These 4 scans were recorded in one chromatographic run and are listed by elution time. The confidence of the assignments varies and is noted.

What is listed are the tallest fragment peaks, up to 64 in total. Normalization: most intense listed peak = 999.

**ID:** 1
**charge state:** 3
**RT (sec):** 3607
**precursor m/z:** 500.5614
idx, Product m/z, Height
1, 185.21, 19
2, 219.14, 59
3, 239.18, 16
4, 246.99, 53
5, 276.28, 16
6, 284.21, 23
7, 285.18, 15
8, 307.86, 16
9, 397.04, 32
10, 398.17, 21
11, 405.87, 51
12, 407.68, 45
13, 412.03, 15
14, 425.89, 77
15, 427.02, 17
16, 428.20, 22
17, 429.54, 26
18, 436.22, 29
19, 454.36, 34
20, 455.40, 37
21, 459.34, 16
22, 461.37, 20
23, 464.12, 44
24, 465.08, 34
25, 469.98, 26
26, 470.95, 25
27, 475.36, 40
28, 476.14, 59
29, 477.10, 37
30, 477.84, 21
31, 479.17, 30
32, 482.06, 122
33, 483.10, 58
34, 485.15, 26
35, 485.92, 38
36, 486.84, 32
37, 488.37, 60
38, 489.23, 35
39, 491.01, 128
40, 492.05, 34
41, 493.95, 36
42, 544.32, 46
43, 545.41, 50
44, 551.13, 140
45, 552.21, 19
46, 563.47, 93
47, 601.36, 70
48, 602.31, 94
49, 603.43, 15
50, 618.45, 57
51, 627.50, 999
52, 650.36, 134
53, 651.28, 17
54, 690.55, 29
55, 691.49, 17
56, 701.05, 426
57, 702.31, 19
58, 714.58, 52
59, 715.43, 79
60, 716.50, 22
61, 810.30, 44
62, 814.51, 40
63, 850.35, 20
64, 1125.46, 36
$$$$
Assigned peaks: 436.22 (y(3)), 551.13 (y(4)), 650.36 (y(5)), 810.30 (y(6)), 405.87 (y(6)^2+), 1125.46 (y(9)), 563.47 (y(9)^2+), 627.50 (y(10)^2+), 701.05 (y(11)^2+), 246.99 (b(2)), 850.35 (b(7)), 425.89 (b(7)^2+), 475.36 (b(8)^2+), 219.14 (a(2)), 552.21 (y(4) isotope), 651.28 (y(5) isotope)
Peptide: VFKPSMC(cam)VDC(cam)EK
Estimated confidence: 99%

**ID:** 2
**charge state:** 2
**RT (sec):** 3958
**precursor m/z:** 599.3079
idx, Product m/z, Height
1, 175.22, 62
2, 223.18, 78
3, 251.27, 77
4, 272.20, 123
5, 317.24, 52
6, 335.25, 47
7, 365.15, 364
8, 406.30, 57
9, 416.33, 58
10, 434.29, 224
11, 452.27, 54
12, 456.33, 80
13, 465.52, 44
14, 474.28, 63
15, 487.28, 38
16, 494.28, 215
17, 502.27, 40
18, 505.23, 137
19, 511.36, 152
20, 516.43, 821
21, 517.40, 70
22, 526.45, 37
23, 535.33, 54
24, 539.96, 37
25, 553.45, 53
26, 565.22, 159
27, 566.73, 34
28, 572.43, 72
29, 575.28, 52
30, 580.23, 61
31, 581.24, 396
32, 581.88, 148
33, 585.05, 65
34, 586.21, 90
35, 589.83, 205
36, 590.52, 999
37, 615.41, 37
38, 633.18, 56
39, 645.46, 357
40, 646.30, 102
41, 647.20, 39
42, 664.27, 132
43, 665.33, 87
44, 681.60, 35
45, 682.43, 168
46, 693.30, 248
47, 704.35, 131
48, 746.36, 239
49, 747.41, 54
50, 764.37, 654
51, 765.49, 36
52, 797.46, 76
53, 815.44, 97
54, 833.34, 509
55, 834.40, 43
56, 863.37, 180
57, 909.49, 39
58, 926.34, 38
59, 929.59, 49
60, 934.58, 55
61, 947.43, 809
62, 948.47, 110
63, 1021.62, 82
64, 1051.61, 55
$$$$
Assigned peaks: none
Peptide: not identified

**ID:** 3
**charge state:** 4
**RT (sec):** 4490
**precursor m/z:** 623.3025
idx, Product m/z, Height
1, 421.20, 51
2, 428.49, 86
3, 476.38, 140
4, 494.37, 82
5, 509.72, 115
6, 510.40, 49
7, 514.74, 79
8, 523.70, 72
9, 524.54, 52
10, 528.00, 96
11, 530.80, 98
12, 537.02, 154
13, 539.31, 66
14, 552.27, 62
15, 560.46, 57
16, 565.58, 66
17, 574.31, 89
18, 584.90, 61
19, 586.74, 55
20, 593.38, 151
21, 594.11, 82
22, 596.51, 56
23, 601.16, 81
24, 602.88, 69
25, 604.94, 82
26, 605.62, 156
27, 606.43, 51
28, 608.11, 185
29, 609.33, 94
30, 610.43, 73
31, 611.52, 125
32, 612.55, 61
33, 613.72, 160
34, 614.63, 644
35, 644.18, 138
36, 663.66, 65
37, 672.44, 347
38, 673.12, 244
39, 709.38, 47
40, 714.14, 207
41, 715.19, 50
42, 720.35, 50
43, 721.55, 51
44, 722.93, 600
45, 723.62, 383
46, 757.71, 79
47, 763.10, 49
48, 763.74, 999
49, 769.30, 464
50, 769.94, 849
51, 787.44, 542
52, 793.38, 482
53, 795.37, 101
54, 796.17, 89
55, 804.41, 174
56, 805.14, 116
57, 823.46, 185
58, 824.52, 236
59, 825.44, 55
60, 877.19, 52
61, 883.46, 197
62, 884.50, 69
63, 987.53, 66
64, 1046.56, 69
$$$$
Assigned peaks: 721.55 (y(6)), 528.00 (y(9)^2+), 593.38 (y(10)^2+), 644.18 (y(11)^2+), 672.44 (y(12)^2+), 722.93 (y(13)^2+), 804.41 (y(14)^2+), 793.38 (y(20)^3+), 476.38 (b(4)), 720.35 (b(6)), 883.46 (b(7)), 1046.56 (b(8)), 574.31 (b(9)^2+), 602.88 (b(10)^2+), 884.50 (b(7) isotope)
Peptide: IAYKEDYYTGTMIYGPYKGEK
Estimated confidence: 99%

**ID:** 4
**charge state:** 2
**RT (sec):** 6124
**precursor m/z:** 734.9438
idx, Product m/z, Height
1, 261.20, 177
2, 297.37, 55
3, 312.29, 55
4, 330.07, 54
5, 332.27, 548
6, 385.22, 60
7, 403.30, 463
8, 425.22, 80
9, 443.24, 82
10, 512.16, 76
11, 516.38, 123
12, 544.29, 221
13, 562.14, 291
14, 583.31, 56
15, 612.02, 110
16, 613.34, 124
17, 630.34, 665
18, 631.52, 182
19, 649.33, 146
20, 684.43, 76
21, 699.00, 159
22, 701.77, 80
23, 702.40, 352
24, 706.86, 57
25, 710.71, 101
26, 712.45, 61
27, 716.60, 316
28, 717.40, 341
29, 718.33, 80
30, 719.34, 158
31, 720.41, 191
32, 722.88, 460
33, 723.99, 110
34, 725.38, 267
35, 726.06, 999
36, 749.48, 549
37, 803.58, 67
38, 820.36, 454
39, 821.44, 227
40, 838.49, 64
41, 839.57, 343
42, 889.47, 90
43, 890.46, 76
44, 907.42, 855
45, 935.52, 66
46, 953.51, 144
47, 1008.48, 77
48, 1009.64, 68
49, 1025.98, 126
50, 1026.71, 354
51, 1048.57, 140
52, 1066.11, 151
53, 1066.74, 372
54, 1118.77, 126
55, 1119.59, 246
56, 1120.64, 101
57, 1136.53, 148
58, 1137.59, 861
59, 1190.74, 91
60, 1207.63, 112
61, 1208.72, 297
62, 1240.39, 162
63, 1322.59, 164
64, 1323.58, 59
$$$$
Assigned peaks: none
Peptide: none found

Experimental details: The sample comes from Saccharomyces cerevisiae. Recorded for this sample: run type: fraction series; material: daughter cells; time: one synchronized cell cycle from virgin G1 cells; fraction: 12. enzyme=trypsin. Acquisition instrument: LTQ Orbitrap. MS2 resolution: low (0.5 m/z tolerance).